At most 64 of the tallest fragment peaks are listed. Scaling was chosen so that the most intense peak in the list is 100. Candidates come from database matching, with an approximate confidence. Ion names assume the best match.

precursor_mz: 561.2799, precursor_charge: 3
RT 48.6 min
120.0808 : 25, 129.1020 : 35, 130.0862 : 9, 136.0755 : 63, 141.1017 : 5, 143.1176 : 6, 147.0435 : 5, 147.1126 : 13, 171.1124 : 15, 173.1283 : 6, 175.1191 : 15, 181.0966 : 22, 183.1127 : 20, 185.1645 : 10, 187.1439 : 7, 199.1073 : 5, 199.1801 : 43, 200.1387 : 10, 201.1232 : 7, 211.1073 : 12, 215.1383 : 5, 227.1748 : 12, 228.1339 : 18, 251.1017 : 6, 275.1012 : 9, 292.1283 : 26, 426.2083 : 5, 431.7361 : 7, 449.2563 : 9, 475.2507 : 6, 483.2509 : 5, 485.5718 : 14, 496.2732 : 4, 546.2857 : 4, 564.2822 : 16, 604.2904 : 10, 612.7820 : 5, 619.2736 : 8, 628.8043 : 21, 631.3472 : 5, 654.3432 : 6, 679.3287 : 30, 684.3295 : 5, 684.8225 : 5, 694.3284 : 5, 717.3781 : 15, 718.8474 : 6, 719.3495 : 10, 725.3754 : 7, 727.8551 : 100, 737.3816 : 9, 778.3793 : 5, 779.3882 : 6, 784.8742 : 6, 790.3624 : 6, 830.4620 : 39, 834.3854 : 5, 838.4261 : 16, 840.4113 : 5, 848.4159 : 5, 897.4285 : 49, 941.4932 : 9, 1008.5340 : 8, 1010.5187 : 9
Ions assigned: y1 at 175.1191, y7++ at 426.2083, y9++ at 564.2822, y10++ at 628.8043, y11++ at 679.3287, y12++ at 727.8551, y12+++ at 485.5718, y13++ at 784.8742, b2 at 228.1339, y7-NH3 at 834.3854, y12-H2O++ at 718.8474, y12-NH3++ at 719.3495, b2-NH3 at 211.1073, a2 at 200.1387, Imm-Y at 136.0755
Best candidate: LNPTEYITSTAC[+57.0215]RR
Estimated confidence: almost certain
PTMs: carbamidomethylation on C12 | Chemical formula: C70H116N22O24S | Explained intensity: 37% | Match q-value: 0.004

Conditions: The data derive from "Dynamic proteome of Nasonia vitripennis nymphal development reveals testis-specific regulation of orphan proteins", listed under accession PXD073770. Sample from Nasonia vitripennis. Proteins were proteolysed with trypsin. These spectra were measured on Q Exactive HF.